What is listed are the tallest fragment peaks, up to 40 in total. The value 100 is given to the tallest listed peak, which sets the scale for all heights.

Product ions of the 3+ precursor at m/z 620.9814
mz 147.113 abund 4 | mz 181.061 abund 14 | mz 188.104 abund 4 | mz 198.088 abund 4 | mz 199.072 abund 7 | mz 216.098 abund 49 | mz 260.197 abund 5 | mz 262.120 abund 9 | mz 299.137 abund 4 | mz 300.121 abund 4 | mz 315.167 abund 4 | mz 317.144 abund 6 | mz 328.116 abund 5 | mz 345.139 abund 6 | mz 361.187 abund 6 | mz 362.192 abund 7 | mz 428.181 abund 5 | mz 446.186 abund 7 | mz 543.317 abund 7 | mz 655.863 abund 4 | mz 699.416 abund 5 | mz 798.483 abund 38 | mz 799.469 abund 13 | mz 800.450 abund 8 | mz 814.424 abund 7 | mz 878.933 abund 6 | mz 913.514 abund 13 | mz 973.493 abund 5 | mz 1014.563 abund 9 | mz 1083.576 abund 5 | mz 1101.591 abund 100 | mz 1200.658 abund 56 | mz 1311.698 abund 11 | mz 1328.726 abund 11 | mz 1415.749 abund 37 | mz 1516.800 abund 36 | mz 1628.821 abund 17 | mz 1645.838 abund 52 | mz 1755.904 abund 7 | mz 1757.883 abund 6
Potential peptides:
- SQETSQVSTDVRPLGEK (confident)
Molecular formula: C76H129N23O31 | Backbone bonds with an ion: 12 of 16 | Taxon: Trichoplusia ni
Identified fragments:
1101.591	y10
1200.658	y11
1645.838	y15
216.098	b2
798.483	y7
1415.749	y13
1516.800	y14
1628.821	y15-17
913.514	y8
1328.726	y12
1311.698	y12-17
1014.563	y9
199.072	b2-17
814.424	y15-18(2+)
446.186	b4
543.317	y5
1755.904	y16-18
345.139	b3
317.144	a3
878.933	y16-17(2+)
428.181	b4-18
699.416	y6
1083.576	y10-18
328.116	b3-17
198.088	b2-18
147.113	y1
315.167	y3-18
188.104	a2
655.863	y12-18(2+)

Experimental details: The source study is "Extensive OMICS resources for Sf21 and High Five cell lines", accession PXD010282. The study's record names Spodoptera frugiperda and Trichoplusia ni. The sample: strain: High Five; material: cells; extract: tryptic peptides, high pH reversed-phase prefractionated; method: MaxQuant Andromeda peak list, HCD FTMS. Proteins were proteolysed with trypsin. The software merged each recognised isotope cluster into one peak at charge 1.